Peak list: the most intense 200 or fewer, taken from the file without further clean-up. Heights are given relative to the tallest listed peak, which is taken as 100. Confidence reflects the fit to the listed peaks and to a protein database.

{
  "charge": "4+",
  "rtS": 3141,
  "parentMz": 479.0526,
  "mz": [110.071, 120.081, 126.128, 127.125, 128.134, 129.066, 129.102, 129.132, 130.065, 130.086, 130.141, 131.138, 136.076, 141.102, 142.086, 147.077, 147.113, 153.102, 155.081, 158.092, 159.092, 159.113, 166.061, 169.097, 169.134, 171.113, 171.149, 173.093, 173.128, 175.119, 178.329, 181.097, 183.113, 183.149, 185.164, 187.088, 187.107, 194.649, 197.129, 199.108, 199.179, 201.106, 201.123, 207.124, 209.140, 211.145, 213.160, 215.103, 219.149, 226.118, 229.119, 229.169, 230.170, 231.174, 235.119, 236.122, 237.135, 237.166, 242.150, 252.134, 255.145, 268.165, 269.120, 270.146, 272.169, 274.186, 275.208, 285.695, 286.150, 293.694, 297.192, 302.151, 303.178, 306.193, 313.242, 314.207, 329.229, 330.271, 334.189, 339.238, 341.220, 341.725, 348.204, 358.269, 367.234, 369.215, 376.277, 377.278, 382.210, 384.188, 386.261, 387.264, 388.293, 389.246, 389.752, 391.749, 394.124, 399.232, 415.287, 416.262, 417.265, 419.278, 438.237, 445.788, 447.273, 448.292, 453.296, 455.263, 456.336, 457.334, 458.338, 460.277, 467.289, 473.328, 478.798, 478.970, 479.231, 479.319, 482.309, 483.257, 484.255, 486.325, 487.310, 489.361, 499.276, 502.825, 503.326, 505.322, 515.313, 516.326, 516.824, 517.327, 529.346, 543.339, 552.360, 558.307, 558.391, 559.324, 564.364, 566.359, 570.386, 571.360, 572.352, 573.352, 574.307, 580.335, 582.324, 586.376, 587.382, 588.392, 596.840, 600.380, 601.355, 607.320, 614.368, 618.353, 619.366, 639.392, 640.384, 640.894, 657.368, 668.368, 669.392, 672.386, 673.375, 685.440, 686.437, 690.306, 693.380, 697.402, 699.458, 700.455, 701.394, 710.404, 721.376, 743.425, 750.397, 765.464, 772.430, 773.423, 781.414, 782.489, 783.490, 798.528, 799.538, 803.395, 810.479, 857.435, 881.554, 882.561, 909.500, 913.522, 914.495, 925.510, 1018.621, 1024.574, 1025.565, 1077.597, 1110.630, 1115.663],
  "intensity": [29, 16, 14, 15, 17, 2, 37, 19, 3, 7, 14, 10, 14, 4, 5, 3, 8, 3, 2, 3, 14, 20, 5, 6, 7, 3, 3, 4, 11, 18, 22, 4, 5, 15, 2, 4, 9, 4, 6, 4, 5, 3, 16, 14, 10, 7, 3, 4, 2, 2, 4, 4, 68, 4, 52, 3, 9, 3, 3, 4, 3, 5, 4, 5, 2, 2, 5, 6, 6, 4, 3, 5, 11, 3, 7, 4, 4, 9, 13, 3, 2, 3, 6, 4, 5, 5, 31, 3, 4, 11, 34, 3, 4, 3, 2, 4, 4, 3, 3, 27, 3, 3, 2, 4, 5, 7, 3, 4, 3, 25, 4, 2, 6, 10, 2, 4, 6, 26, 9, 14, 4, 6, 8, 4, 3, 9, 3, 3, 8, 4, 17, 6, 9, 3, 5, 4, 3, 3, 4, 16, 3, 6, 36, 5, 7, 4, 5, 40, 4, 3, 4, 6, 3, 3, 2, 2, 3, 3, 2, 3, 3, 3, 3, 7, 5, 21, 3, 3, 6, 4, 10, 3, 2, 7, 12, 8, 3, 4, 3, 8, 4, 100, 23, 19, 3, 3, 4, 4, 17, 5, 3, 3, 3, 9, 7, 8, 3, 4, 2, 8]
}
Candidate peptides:
  VK[TMT6plex]EVLPHVPLGVIQR | 0.99
Formula: C86[13C]4H154N23[15N]O21
Calculated monoisotopic mass: 1912.1825 Da
Bonds covered: 11 of 14
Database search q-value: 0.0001
Protein match: Lipid droplet-regulating VLDL assembly factor AUP1 (AUP1, Q9Y679)
Observed mass: 1912.181 Da
Ions assigned: 110.07 immonium H, 126.13 tag reporter, 127.13 tag reporter, 128.13 tag reporter, 129.13 tag reporter, 130.14 tag reporter, 131.14 tag reporter, 158.09 y1-NH3, 175.12 y1, 229.17 b2²⁺, 230.17 whole tag, 231.17 whole tag 13C, 268.17 PLG internal, 286.15 y2-NH3, 293.69 b3²⁺, 303.18 y2, 334.19 PHV internal, 341.22 VIQ internal, 348.20 LPH internal, 367.23 VPLG internal, 391.75 y7²⁺, 399.23 y3-NH3, 416.26 y3, 417.27 y3 13C, 447.27 VLPH internal, 448.29 b6²⁺, 457.33 b2, 458.34 b2 13C, 516.82 b7²⁺, 517.33 b7²⁺ 13C, 566.36 b8²⁺, 572.35 y5, 573.35 y5 13C, 586.38 b3, 587.38 b3 13C, 685.44 b4, 699.46 K[TMT6plex]EVL internal, 700.46 K[TMT6plex]EVL internal 13C, 765.46 y7-NH3, 782.49 y7, 783.49 y7 13C, 798.53 b5, 799.54 b5 13C, 881.55 y8, 882.56 y8 13C, 1018.62 y9, 1115.66 y10

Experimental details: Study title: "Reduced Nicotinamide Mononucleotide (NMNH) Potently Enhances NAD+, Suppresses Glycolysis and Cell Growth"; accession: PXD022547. Species of origin: Homo sapiens. Experimental condition: material: cultured cells. The protease here was trypsin. Fragmentation: HCD; instrument: Orbitrap Fusion Lumos.